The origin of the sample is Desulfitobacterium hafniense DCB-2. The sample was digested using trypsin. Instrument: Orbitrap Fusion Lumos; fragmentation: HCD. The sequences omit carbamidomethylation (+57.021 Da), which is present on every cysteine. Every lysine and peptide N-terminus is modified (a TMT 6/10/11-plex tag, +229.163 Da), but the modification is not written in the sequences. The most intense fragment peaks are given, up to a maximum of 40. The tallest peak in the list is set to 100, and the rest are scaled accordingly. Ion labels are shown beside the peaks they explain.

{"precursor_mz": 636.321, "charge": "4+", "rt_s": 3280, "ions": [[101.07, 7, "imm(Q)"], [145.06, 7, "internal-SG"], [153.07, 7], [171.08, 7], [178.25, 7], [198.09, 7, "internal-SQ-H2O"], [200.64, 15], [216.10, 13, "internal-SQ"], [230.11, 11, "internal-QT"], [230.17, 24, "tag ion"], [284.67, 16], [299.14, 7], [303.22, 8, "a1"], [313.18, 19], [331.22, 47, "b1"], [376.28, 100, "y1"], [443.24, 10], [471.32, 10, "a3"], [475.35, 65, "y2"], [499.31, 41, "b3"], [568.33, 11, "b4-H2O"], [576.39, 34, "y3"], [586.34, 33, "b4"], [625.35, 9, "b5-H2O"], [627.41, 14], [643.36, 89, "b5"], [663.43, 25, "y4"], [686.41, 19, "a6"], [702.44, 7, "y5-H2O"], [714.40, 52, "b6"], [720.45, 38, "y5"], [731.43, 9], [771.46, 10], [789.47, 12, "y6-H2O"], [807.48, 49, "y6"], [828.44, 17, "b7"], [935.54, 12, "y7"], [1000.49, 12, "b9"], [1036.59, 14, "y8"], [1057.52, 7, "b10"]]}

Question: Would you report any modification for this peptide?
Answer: Yes - oxidation on M12.

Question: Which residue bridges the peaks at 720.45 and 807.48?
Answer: Measured gap 87.03 versus residue mass 87.03: a match to serine (S).

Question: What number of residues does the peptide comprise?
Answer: 22 residues in total.

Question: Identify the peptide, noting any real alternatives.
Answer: TPASGANGDGSM(ox)SQTQSGSTVK, 0.99

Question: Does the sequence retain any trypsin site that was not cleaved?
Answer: None.

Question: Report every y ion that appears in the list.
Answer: y1, y2, y3, y4, y5, y6, y7 and y8.